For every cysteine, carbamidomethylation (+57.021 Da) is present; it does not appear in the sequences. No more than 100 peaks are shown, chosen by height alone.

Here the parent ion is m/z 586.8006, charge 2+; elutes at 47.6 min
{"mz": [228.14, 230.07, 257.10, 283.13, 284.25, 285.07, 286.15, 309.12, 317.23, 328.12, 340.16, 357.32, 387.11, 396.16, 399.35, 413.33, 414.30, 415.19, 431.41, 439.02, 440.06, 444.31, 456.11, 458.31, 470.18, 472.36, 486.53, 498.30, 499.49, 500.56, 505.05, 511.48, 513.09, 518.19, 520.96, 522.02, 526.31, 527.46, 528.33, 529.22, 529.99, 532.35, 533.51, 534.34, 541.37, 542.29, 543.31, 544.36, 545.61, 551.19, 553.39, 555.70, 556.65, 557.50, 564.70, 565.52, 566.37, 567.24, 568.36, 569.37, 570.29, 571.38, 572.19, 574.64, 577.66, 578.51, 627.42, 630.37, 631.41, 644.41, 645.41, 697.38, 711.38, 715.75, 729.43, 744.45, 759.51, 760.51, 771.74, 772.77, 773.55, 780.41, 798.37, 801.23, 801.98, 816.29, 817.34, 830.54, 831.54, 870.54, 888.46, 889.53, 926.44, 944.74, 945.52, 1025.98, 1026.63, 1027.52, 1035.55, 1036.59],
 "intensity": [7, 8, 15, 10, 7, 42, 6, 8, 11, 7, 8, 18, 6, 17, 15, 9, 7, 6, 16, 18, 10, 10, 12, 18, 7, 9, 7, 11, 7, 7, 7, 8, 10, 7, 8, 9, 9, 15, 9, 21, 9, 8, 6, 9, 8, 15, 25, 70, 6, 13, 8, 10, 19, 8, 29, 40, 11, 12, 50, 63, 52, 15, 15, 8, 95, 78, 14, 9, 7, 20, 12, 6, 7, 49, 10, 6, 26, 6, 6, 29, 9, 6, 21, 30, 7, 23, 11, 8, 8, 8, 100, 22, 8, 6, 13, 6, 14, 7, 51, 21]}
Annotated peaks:
mz,ion
357.32,y3
444.31,y4
543.31,y5
644.41,y6
759.51,y7
888.46,y8
1035.55,y9
285.07,b2
529.22,b4
630.37,b5
729.43,b6
816.29,b7
1026.63,b9
340.16,y3-NH3
526.31,y5-NH3
627.42,y6-NH3
396.16,b3-H2O
711.38,b6-H2O
798.37,b7-H2O
257.10,a2
577.66,prec-H2O++
760.51,y7 M+1
817.34,b7 M+1
889.53,y8 M+1
1027.52,b9 M+1
1036.59,y9 M+1
Rank 1: HFEDTVSPIK
How sure: 0.99
PTMs: none
Calculated monoisotopic mass: 1171.5873 Da
Precursor error: -0.6 ppm
Matched intensity: 36%
Bonds covered: 8 of 9
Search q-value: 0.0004
Protein match: Uncharacterized protein YurQ (yurQ, O32158)
Position in protein: 72-81
Taxon: Bacillus subtilis
Observed mass: 1171.587 Da

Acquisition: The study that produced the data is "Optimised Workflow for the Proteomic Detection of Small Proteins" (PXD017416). Species: Bacillus subtilis subsp. subtilis str. 168. Experimental condition: strain: 168 trp+; material: cells; extract: Lys-C digest; method: LTQ Orbitrap Elite, CID. Tandem mass spectra were obtained by CID. MS2 resolution: low (0.5 m/z tolerance).